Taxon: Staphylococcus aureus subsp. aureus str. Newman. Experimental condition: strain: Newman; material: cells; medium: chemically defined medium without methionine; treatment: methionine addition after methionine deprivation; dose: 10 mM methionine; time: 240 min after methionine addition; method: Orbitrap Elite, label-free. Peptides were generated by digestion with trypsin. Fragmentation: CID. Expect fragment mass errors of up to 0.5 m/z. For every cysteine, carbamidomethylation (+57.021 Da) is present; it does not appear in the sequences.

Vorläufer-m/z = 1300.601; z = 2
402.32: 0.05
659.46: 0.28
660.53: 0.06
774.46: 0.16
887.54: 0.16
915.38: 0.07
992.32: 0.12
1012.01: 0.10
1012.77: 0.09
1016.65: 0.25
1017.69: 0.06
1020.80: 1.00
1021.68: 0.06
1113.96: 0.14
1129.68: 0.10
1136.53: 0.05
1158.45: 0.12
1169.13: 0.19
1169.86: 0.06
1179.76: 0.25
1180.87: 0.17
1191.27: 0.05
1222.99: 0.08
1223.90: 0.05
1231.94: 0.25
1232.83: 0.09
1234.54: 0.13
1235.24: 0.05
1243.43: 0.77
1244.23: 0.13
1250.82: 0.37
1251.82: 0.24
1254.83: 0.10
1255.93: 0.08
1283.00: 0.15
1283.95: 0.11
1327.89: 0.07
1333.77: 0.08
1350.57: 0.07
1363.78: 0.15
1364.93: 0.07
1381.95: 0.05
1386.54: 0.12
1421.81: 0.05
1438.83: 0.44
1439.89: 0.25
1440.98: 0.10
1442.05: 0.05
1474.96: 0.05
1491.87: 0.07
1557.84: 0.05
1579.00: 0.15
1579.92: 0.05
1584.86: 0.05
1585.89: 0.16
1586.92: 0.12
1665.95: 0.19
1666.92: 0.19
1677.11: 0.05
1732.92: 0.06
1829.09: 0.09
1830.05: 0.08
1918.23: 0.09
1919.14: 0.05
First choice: DMQGEPNYSSQIAYEIDKEVQR
Conf.: confident, 99%
Elemental formula: C110H170N30O41S
Backbone bonds with an ion: 15 of 21
Organism: Staphylococcus aureus
Order not fixed by the main ion series: M2-Q3, G4-E5, P6-N7, K18-E19, V20-R22
Ions assigned:
- y3, 402.32
- y5, 659.46
- y5 iso1, 660.53
- y6, 774.46
- y7, 887.54
- y8, 1016.65
- y8 iso1, 1017.69
- y17²⁺, 1020.80
- y19²⁺, 1113.96
- y9, 1179.76
- y9 iso1, 1180.87
- y21²⁺, 1243.43
- y10, 1250.82
- y10 iso1, 1251.82
- b12-NH3, 1333.77
- b12, 1350.57
- y11, 1363.78
- y11 iso1, 1364.93
- b13, 1421.81
- y12-NH3, 1474.96
- y12, 1491.87
- y13, 1579.00
- y13 iso1, 1579.92
- b14, 1584.86
- y14, 1665.95
- y14 iso1, 1666.92
- y15, 1829.09
- y15 iso1, 1830.05